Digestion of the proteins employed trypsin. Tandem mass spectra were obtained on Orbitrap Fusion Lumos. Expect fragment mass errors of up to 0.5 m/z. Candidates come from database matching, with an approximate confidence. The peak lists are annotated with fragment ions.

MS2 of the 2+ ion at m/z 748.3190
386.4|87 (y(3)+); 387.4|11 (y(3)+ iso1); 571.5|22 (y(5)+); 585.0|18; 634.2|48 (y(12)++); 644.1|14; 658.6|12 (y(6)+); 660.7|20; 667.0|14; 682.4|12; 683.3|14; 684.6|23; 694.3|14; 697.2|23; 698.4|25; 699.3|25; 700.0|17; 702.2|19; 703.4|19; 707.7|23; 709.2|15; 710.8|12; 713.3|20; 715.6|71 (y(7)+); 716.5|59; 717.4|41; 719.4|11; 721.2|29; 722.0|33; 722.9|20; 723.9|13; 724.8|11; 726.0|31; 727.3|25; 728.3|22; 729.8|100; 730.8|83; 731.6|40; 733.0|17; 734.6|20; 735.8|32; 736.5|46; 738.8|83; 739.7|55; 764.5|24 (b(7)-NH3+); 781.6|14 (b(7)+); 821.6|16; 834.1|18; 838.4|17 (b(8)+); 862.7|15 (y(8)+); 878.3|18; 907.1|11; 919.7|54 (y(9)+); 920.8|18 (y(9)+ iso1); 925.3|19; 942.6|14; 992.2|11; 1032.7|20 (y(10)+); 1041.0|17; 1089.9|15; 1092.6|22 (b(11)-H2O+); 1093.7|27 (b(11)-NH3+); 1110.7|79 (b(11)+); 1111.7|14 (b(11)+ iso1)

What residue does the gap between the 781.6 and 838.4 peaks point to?
A difference of 56.8 is observed; it matches glycine (G), residue mass 57.0.

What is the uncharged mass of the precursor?
(m/z − 1.00728) × 2 = 1494.623 Da.

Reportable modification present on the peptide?
Yes, the peptide has oxidation on M4 and oxidation on M7.

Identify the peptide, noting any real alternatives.
DNSM[Oxidation]LGM[Oxidation]GSGQPNR [high]